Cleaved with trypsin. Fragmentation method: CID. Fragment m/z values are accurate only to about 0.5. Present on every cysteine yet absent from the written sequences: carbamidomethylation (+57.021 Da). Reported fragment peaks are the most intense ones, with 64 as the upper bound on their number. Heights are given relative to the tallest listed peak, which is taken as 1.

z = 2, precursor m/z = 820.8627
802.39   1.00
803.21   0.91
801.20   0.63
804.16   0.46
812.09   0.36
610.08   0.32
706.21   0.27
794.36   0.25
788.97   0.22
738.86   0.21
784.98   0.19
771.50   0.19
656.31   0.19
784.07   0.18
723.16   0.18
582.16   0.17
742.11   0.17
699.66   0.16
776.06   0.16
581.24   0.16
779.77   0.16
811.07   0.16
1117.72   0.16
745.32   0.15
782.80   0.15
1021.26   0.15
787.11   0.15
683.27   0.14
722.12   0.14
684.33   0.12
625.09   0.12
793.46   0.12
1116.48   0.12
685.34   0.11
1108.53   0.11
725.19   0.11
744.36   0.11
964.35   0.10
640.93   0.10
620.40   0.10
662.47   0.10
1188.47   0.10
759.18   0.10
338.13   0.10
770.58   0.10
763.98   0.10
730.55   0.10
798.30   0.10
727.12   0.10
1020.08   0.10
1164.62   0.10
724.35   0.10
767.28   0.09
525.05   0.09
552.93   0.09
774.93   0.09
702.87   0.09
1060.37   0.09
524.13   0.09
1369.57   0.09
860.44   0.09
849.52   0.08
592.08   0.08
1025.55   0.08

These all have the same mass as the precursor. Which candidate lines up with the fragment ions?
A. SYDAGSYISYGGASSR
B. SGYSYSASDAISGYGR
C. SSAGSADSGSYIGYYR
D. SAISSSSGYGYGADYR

Candidate D. Matched b and y ions by option: 5 for A, 2 for B, 1 for C and 15 for D.

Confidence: 0.99
Annotation:
mz,ion
338.13,y2
524.13,y4
581.24,y5
744.36,y6
801.20,y7
964.35,y8
1021.26,y9
1108.53,y10
1369.57,y13
620.40,b7
1060.37,b11
1188.47,b13
812.09,precursor-H2O^2